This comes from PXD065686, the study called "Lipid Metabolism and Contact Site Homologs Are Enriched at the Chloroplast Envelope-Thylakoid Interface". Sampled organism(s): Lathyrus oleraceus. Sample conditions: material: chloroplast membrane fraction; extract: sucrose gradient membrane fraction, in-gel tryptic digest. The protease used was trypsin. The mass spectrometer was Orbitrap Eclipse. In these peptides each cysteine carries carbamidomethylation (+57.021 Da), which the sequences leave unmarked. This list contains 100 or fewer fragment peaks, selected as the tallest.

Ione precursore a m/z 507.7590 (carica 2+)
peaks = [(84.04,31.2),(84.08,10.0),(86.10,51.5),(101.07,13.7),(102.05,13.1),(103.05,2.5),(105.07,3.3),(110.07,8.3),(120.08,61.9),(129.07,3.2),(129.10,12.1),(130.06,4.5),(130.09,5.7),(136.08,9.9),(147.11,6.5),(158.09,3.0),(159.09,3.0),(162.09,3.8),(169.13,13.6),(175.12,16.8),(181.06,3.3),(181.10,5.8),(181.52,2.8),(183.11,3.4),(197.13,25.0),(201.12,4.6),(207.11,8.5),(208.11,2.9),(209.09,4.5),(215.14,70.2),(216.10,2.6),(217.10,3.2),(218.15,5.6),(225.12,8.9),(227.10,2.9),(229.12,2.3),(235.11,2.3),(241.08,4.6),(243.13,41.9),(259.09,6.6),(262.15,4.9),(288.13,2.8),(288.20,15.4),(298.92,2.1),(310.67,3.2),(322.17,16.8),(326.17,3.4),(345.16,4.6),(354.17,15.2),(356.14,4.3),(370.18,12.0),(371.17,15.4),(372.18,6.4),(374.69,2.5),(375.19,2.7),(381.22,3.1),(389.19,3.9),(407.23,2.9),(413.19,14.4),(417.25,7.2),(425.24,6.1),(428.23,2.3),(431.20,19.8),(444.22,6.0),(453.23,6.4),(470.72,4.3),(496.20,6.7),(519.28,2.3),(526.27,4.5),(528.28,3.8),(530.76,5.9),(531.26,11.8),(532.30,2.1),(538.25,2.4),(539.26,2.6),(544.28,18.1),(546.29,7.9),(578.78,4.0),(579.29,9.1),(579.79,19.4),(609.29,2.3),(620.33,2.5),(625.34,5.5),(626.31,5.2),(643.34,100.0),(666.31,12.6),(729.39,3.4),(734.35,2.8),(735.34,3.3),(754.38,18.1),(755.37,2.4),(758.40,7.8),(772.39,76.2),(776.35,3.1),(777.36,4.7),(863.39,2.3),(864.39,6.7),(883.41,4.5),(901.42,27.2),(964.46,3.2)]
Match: IEEPEEIR
Reliability: near certain, 99%
Lower-ranked matches: none found
Formula: C43H71N11O17
Calculated mass: 1013.5029 Da
Precursor mass error: +0.5 ppm
Matched intensity: 53%
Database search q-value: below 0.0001
Peak identities: 175.12 y1, 288.20 y2, 417.25 y3, 546.29 y4, 643.34 y5, 322.17 y5 2+, 772.39 y6, 901.42 y7, 243.13 b2, 372.18 b3, 158.09 y1-NH3, 528.28 y4-H2O, 626.31 y5-NH3, 754.38 y6-H2O, 755.37 y6-NH3, 883.41 y7-H2O, 225.12 b2-H2O, 354.17 b3-H2O, 215.14 a2, 209.09 int EP-H2O, 227.10 int EP, 241.08 int EE-H2O, 259.09 int EE, 356.14 int EEP, 84.04 imm. E-H2O, 86.10 imm. L/I, 102.05 imm. E